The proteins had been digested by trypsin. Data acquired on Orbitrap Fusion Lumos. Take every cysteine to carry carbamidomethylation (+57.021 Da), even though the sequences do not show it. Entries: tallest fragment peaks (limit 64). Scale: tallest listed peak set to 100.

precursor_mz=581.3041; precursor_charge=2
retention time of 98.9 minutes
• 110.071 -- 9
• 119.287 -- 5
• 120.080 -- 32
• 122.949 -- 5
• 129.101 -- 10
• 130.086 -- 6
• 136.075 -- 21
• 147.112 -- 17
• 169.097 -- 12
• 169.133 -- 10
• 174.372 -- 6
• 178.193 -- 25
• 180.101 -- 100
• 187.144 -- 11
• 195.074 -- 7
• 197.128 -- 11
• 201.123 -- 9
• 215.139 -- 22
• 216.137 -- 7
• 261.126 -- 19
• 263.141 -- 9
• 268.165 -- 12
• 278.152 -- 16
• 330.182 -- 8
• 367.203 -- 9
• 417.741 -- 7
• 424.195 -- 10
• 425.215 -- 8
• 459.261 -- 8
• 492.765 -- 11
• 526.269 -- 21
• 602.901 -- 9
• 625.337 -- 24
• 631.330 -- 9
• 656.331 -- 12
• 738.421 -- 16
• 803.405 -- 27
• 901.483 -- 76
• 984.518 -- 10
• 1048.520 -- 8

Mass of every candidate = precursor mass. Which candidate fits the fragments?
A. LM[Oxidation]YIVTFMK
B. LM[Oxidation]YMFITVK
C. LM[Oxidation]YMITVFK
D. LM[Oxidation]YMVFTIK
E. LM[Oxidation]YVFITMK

Answer: A
How many b and y ions match? 10 for A, 6 for B, 6 for C, 6 for D and 7 for E.

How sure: 99%
Marked peaks: 147.11 y1, 278.15 y2, 425.22 y3, 526.27 y4, 625.34 y5, 738.42 y6, 901.48 y7, 1048.52 y8, 261.13 b2, 424.20 b3, 129.10 y1-H2O, 130.09 y1-NH3, 984.52 y8-CH4SO, 197.13 b2-CH4SO, 201.12 internal VT, 120.08 imm(F), 136.08 imm(Y)